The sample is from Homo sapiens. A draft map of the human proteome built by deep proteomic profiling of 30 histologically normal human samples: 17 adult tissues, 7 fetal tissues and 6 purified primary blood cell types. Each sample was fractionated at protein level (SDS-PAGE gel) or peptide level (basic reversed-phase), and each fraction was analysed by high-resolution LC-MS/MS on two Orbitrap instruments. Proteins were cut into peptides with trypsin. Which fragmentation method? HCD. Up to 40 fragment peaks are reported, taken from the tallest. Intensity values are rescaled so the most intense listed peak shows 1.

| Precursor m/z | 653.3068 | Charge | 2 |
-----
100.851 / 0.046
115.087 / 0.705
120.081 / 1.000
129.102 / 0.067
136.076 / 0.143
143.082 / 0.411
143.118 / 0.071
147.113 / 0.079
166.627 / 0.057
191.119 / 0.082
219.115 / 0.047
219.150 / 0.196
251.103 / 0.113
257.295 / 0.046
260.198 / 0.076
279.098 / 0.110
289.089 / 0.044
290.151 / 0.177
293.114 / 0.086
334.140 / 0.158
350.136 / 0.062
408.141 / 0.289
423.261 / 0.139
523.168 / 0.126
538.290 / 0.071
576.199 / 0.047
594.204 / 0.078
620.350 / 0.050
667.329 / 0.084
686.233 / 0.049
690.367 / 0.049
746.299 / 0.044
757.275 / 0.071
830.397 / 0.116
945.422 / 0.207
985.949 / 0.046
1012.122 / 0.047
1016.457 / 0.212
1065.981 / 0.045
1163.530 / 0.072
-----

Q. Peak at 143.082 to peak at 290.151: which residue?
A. A difference of 147.069 is observed; it matches phenylalanine (F), residue mass 147.068.

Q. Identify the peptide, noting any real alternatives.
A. [Carbamyl]-VFADYEDYIK (very strong)

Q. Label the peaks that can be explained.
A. {"immonium F": 120.081, "a1": 115.087, "b1": 143.082, "internal-DYE": 408.141, "y8": 1016.457, "y7": 945.422, "b2": 290.151, "internal-FAD": 334.140, "immonium Y": 136.076, "y3": 423.261, "internal-DYED": 523.168, "y6": 830.397, "internal-DY-CO": 251.103, "internal-DY": 279.098, "internal-YE": 293.114, "y5": 667.329, "internal-FA-CO": 191.119, "y1": 147.113, "y2": 260.198, "y9": 1163.530, "y4": 538.290, "y1-H2O": 129.102, "internal-ADY": 350.136, "internal-FA": 219.115}

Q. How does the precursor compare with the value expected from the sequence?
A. That is an error of +5.0 ppm, since the calculated m/z is 653.3035.

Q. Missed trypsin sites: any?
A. The peptide contains none.